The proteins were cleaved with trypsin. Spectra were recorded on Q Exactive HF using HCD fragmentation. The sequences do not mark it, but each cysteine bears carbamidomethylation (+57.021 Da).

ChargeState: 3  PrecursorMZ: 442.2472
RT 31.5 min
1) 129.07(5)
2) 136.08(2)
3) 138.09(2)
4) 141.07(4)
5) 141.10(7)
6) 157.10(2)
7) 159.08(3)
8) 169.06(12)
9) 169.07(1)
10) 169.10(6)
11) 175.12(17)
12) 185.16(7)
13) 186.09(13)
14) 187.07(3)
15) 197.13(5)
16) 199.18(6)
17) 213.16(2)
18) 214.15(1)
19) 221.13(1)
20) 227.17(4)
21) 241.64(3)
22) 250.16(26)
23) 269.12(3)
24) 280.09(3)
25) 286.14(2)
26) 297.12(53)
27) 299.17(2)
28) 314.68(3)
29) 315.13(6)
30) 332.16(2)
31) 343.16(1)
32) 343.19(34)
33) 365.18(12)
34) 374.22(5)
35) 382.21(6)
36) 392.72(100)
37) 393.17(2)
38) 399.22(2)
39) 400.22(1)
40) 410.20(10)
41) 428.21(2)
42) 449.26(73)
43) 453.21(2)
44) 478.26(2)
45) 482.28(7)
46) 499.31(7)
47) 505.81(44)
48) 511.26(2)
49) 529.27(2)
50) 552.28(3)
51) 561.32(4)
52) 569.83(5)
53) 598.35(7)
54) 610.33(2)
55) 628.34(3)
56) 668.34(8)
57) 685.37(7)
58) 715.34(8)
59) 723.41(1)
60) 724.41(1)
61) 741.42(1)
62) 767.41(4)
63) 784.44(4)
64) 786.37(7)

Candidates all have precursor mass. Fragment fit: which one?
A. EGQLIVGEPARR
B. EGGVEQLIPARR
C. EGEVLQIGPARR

EGQLIVGEPARR (A). How many b and y ions does each candidate match? 15 for A, 7 for B and 6 for C.

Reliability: firm
Fragment assignments:
int PA-CO: 141.10
int VG: 157.10
a2+: 159.08
b2-H2O+: 169.06
int PA: 169.10
y1+: 175.12
int IV-CO: 185.16
int GQ: 186.09
b2+: 187.07
int LI-CO: 199.18
int IV: 213.16
int LI: 227.17
y4-NH3++: 241.64
y4++: 250.16
int VGE: 286.14
b3-H2O+: 297.12
int GQL: 299.17
y5++: 314.68
b3+: 315.13
y6++: 343.19
y7++: 392.72
int IVGE: 399.22
b4-H2O+: 410.20
b4+: 428.21
y8++: 449.26
y4-NH3+: 482.28
y4+: 499.31
y9++: 505.81
y10-NH3++: 561.32
y10++: 569.83
y11++: 598.35
y6-NH3+: 668.34
y6+: 685.37
y7-NH3+: 767.41
y7+: 784.44